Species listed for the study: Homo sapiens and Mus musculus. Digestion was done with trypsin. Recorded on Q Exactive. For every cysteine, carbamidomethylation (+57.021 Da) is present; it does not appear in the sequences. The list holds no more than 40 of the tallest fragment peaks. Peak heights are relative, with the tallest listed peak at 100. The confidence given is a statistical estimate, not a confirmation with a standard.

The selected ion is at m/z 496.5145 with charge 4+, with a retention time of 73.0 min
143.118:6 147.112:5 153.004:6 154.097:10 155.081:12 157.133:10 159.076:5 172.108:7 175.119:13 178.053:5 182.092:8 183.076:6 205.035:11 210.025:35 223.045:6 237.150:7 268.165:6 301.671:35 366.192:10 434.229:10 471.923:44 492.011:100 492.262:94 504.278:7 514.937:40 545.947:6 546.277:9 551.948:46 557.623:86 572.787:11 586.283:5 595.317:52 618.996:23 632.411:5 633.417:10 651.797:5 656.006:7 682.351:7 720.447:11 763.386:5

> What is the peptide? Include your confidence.
QAIQELRANVEEERAAR (0.99)

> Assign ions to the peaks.
492.011 → precursor-H2O++++
492.262 → precursor-NH3++++
557.623 → y14+++
595.317 → y15+++
471.923 → y12+++
514.937 → y13+++
301.671 → y5++
618.996 → y16+++
175.119 → y1
572.787 → y10++
366.192 → y6++
434.229 → y11+++
182.092 → b2-H2O
237.150 → y4++
682.351 → b12-H2O++
172.108 → a2
183.076 → b2-NH3
763.386 → y13-NH3++

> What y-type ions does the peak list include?
y1, y4, y5, y6, y10, y11, y12, y13, y14, y15 and y16.

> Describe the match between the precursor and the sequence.
Referenced to the computed m/z of 496.5146, the error is -0.2 ppm.